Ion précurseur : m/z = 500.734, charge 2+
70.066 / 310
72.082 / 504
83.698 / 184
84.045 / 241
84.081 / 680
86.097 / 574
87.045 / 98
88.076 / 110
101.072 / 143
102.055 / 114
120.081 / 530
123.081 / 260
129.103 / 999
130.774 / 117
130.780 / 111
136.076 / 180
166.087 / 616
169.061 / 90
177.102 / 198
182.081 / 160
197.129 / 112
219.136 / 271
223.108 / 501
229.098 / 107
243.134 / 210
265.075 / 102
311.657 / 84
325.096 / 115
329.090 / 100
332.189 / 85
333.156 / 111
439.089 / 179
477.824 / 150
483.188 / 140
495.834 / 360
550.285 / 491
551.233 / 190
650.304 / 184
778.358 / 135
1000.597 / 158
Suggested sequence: GQNHNVQGF [very high, 99%]
Modifications: none; Elemental formula: C42H61N15O14; Calculated monoisotopic mass: 999.4522 Da; Protein: DAZ-associated protein 1 (DAZAP1, Q96EP5); Species: Homo sapiens
Ions assigned: 72.082 V immonium; 84.045 Q-NH3 immonium; 101.072 Q immonium; 120.081 F immonium; 166.087 y1; 169.061 b2-NH3; 223.108 y2; 333.156 y3-H2O; 551.233 b5; 650.304 b6; 778.358 b7

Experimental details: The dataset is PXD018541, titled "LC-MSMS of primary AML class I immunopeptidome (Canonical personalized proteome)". Organism of origin: Homo sapiens. Sample conditions: material: leukemic blasts; clinical group: acute myeloid leukemia; extract: MHC class I peptides. Was there a digestion step? No, the peptides were measured without protease treatment. Source instrument: Q Exactive HF.